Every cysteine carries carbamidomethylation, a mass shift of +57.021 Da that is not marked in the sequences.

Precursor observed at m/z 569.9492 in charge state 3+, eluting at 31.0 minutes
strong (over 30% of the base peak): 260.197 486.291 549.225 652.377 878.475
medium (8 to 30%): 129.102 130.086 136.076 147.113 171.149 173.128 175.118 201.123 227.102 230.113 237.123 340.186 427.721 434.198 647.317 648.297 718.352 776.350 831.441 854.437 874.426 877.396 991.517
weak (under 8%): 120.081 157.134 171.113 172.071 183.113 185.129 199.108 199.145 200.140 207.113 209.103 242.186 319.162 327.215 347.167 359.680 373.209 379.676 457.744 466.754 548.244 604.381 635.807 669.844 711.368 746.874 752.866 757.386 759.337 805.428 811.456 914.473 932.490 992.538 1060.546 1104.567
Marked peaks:
mz,ion
175.118,y1 +R
347.167,y3 +GD
434.198,y4 +S
549.225,y5 +D
648.297,y6 +V
776.350,y7 +Q
877.396,y8 +T
548.244,b5
647.317,b6 +V
718.352,b7 +A
359.680,b7^2
831.441,b8 +L
932.490,b9 +T
1060.546,b10 +Q
379.676,y7-H2O^2
914.473,b9-H2O
457.744,b9-H2O^2
Plausible peptides:
1. KTCSAVALTQVDSGDR 99%
Calculated mass: 1706.8257 Da
Precursor error: +0.0 ppm
Cleavages seen: 10 of 15
Protein: 60S ribosomal protein L7a (A0A7M6UVP5)
Position in protein: 199-214
Species: Nasonia vitripennis
Precursor neutral mass: 1706.826 Da
Order taken from the database: K1-A5, G14-D15

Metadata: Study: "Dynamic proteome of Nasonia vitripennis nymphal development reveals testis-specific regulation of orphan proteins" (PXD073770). Biological source: Nasonia vitripennis. Proteins were proteolysed with trypsin. The mass spectrometer used for acquisition was Q Exactive HF.